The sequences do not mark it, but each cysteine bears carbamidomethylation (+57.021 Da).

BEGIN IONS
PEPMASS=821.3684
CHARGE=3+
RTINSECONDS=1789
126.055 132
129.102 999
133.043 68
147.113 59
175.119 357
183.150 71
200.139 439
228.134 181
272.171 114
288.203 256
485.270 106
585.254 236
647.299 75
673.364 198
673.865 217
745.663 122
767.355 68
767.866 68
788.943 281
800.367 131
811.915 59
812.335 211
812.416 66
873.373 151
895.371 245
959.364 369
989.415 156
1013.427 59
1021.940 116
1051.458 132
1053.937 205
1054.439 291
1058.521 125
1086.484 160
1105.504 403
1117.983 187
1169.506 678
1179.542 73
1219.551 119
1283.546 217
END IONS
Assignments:
m/z 133.04: imm(C(cam))
m/z 175.12: y1
m/z 200.14: a2
m/z 228.13: b2
m/z 485.27: b4
m/z 585.25: y9++
m/z 647.30: b11++
m/z 745.66: y18+++
m/z 812.34: y6
m/z 873.37: y14++
m/z 895.37: y7-CH4SO
m/z 959.36: y7
m/z 989.42: y16++
m/z 1021.94: y17-CH4SO++
m/z 1051.46: b9
m/z 1053.94: y17++
m/z 1054.44: y8-H2O
m/z 1105.50: y9-CH4SO
m/z 1117.98: y18++
m/z 1169.51: y9
m/z 1179.54: b10
m/z 1219.55: y10-CH4SO
m/z 1283.55: y10
Likeliest peptide: NLKETMCSSKNPIM(ox)SQCFDR
Certainty: very strong
Alternatives: none
PTMs: oxidation on M14
Monoisotopic mass: 2461.0858 Da
Precursor error: -1.0 ppm
Intensity explained: 63%
Cleavages seen: 10 of 19
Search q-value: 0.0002
Protein: Unconventional myosin-Ic (MYO1C, O00159)
Protein's organism: Homo sapiens
Precursor neutral mass: 2461.083 Da
Order not shown by the fragments: N1-L2, T5-M6, C7-S9, P12-I13, S15-D19

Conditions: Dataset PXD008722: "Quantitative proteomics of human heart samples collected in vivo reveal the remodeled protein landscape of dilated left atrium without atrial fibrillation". Sample organism: Homo sapiens. Experimental condition: material: right atrium biopsy; clinical group: mitral valve regurgitation; fraction: 12. The proteins underwent trypsin digestion. Fragmentation: HCD; instrument: Q Exactive.